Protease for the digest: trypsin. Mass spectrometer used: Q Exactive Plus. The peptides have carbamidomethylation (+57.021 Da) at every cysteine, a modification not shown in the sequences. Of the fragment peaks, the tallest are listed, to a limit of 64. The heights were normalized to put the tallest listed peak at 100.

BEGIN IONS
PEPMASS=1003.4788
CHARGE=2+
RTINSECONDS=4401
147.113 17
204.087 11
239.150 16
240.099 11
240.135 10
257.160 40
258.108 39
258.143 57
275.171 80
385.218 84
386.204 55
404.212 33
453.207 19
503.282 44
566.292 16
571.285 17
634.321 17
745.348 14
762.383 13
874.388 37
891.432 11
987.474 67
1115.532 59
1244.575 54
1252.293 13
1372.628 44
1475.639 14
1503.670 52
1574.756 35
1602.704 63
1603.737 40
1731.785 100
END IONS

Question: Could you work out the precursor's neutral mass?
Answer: Computed: 2004.943 Da. Method: (m/z − 1.00728) × 2.

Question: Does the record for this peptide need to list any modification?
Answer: None to report.

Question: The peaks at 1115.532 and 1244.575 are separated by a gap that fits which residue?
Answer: gap=129.043; residue=glutamate (E); residue mass=129.043

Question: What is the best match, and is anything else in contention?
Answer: RLDGESSELQEQMVEQK (99%)

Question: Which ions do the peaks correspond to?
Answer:
147.113	y(1)
240.099	internal QE-H2O
257.160	y(2)-H2O
258.108	internal QE
258.143	y(2)-NH3
275.171	y(2)
385.218	b(3)
386.204	y(3)-H2O
404.212	y(3)
503.282	y(4)
571.285	b(5)
634.321	y(5)
745.348	b(7)
762.383	y(6)
874.388	b(8)
891.432	y(7)
987.474	b(9)
1115.532	b(10)
1244.575	b(11)
1372.628	b(12)
1503.670	b(13)
1603.737	y(14)-H2O
1731.785	b(15)

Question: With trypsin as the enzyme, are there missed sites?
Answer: Cleavage was missed after R1, for a total of 1.

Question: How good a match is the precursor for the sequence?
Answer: The calculated value is m/z 1003.4784, and the resulting error is +0.4 ppm.